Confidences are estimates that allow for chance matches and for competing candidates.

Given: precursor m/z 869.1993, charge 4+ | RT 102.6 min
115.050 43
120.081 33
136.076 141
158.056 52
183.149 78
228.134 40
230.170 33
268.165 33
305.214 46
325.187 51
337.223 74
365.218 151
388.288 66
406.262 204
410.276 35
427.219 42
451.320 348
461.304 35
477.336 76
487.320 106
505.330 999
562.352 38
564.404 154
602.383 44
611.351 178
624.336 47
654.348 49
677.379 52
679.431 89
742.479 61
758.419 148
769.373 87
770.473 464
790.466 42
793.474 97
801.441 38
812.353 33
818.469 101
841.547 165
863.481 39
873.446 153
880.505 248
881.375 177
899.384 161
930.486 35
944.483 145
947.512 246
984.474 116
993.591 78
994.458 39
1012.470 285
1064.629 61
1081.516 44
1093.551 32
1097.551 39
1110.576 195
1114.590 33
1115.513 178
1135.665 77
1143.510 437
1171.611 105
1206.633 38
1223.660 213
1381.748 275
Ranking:
  RSYSSSSGSLMPSLENLDLSQVAAISNDLK[TMTpro] - probable
PTMs: a TMTpro tag on K30
Elemental formula: C141[13C]7H246N38[15N]2O53S
Error: +0.0 ppm
Explained intensity: 36%
Cleavages seen: 12 of 29
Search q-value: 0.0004
From protein: Neurofilament light polypeptide (Nefl, P19527)
Precursor neutral mass: 3472.768 Da
Assignments: {"imm(Y)": 136.076, "tag ion": 305.214, "PSLE internal": 427.219, "y1": 451.320, "y2": 564.404, "PSLENL internal": 654.348, "y3": 679.431, "y4": 793.474, "b8": 812.353, "y5-NH3": 863.481, "y5": 880.505, "b9-H2O": 881.375, "b9": 899.384, "a10": 984.474, "y6": 993.591, "b10-H2O": 994.458, "b10": 1012.470, "y7": 1064.629, "a11": 1115.513, "y8": 1135.665, "b11": 1143.510}

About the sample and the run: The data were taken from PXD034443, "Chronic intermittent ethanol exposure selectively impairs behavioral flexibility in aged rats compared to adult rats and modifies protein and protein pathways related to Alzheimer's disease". The biological source of the sample is Rattus norvegicus. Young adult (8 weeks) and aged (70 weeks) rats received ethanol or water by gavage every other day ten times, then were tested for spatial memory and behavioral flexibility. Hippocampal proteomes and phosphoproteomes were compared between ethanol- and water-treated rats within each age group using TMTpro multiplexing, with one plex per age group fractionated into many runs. Sample conditions: material: hippocampus; time: young adult (8 weeks old at start); tmt mix: ethanol gavage and water gavage rats; fraction: 4. Proteolysis was carried out with trypsin. Instrument for these spectra: Q Exactive HF.